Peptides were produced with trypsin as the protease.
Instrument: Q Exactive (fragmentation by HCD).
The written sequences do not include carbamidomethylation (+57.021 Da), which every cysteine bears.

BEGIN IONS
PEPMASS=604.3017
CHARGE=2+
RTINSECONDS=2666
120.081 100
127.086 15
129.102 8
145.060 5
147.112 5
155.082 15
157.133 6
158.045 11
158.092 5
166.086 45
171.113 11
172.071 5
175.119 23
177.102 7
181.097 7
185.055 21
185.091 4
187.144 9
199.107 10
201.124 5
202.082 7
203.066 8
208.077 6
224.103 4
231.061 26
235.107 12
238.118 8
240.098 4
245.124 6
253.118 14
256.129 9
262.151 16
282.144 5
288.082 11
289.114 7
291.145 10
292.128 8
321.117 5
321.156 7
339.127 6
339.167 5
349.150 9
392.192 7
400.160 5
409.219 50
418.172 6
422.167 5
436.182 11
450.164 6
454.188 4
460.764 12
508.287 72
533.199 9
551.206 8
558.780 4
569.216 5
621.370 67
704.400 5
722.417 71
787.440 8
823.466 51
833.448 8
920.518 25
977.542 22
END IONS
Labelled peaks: y1 at 175.119; y2 at 262.151; y3 at 409.219; y4 at 508.287; y5 at 621.370; y6 at 722.417; y7 at 823.466; y8 at 920.518; y8^2 at 460.764; y9 at 977.542; b2 at 231.061; b3 at 288.082; y1-17 at 158.092; y2-17 at 245.124; y3-17 at 392.192; b6-18 at 569.216; a2 at 203.066; internal GP-28 at 127.086; internal GP at 155.082; internal PT-28 at 171.113; internal PT-18 at 181.097; internal PT at 199.107; internal FS at 235.107; internal GPT-18 at 238.118; internal GPT at 256.129; imm F at 120.081
Rank 1: N[Deamidated]DGPTTLVFSR
Probability correct: 98%
Other candidates: -
Modified residues: deamidation on N1
Intensity explained: 68%
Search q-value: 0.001
Measured neutral mass: 1206.589 Da